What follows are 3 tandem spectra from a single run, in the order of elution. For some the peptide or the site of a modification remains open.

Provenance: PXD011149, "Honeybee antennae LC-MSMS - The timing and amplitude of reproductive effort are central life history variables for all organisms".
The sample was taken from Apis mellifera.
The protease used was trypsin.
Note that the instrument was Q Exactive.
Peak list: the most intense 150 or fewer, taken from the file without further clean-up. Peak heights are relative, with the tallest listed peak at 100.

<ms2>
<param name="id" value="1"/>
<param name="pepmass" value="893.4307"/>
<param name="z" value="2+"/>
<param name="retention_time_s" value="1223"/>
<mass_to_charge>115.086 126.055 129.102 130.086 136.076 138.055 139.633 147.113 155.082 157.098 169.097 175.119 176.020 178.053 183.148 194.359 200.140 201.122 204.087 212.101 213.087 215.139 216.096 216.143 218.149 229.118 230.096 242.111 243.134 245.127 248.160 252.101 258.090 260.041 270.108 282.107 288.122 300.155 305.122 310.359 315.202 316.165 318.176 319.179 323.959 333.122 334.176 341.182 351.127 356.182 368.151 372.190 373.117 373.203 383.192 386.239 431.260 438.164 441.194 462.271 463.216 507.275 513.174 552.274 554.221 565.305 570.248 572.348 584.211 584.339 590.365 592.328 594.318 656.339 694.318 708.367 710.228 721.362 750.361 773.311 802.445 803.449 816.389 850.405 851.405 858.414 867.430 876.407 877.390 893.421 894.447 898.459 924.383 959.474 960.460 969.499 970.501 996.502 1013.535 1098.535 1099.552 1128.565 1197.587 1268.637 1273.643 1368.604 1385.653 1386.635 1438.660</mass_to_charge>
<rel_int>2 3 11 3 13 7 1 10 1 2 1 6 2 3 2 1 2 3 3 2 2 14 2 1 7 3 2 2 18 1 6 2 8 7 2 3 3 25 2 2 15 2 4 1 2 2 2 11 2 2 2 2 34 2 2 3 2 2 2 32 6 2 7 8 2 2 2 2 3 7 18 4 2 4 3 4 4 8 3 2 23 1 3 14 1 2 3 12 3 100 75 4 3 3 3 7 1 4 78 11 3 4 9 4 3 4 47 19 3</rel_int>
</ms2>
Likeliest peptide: IEGTPC[Carbamidomethyl]DPNPDKPFAK (very high)
Peak labels:
147.113 → y1
218.149 → y2
462.271 → y4
590.365 → y5
802.445 → y7
1013.535 → y9
507.275 → y9++
1128.565 → y10
1385.653 → y12
243.134 → b2
300.155 → b3
773.311 → b7
129.102 → y1-H2O
130.086 → y1-NH3
200.140 → y2-H2O
201.122 → y2-NH3
383.192 → b4-H2O
215.139 → a2
893.421 → prec++
212.101 → PN internal
213.087 → DP internal
230.096 → PC[Carbamidomethyl]-CO internal
245.127 → PF internal
258.090 → PC[Carbamidomethyl] internal
316.165 → PFA internal
341.182 → PDK internal
373.117 → PC[Carbamidomethyl]D internal
552.274 → PNPDK internal
584.211 → PC[Carbamidomethyl]DPN internal
656.339 → PDKPFA internal
216.143 → a2 iso1
803.449 → y7 iso1

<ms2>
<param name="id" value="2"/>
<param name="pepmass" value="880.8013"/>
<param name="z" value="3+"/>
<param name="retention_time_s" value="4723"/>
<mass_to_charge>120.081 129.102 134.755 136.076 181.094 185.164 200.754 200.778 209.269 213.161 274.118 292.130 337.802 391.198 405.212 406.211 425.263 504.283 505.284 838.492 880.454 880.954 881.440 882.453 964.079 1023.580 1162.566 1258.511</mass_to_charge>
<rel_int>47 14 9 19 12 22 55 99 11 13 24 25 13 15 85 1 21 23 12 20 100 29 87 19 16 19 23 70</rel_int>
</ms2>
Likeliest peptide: no peptide assigned

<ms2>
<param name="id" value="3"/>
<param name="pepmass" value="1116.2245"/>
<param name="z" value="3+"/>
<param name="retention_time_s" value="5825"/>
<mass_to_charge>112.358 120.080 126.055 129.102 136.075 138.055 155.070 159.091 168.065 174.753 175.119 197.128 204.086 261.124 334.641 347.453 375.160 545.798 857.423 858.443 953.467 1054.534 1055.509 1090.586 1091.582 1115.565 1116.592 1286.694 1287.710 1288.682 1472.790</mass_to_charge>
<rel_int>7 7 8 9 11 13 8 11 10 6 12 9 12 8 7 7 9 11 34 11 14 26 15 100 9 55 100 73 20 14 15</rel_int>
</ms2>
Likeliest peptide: no peptide assigned